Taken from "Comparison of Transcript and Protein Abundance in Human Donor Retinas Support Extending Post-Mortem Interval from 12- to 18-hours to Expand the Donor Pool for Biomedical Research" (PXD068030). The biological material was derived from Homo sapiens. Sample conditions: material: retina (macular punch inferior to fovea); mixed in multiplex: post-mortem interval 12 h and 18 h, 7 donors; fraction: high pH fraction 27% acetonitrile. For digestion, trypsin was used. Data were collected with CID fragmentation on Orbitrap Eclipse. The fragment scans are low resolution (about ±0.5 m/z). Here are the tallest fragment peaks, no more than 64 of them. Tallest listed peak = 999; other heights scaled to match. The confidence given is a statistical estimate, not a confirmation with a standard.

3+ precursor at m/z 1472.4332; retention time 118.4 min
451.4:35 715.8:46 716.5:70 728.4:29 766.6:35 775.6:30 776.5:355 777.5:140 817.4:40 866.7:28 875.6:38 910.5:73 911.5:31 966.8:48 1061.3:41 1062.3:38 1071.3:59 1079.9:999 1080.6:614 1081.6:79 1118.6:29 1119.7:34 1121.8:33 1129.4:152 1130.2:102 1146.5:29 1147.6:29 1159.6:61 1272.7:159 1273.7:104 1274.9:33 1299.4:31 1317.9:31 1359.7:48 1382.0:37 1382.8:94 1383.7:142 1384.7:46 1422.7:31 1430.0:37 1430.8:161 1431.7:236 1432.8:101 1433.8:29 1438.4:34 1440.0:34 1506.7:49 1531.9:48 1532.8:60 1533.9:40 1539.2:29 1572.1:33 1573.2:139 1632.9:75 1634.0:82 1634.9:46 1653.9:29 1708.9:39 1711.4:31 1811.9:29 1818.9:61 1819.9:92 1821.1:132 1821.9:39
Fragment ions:
- y1 +K(tmtpro), 451.4
- y4 +PEV, 776.5
- y5 +V, 875.6
- y7 +NE, 1118.6
- y10 +PSQ, 1430.8
- y11 +T, 1531.9
- y11++, 766.6
- y12 +T, 1632.9
- y14 +SV, 1818.9
- y17++ +PEI, 1079.9
- y22++, 1382.0
- b7, 1159.6
- b8 +I, 1272.7
- b9 +S, 1359.7
- b10 +F, 1506.7
- b11 +F, 1653.9
- b19++, 1299.4
- b24-H2O++, 1532.8
- y18++ or b16++, 1129.4
- b21-H2O++ or b21-NH3++, 1383.7
- y4 isotope, 777.5
- b8 isotope, 1273.7
- y12 isotope, 1634.0
Leading candidate: (tmtpro)-ELQQENIISFFEDNFVPEISVTTPSQNEVPEVK(tmtpro) - 99%
PTMs: a TMTpro tag on the N-terminus and a TMTpro tag on K33
Molecular formula: C186[13C]14H310N42[15N]4O65
Theoretical neutral mass: 4414.2717 Da
Explained intensity: 51%
Bond coverage: 14 of 32
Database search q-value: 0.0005
Protein: Amphiphysin (AMPH, P49418)
Taxon: Homo sapiens
Residues whose order the peaks leave open: E1-I7, E12-V16, P17-I19, S20-V21, P24-Q26, N27-E28, P30-V32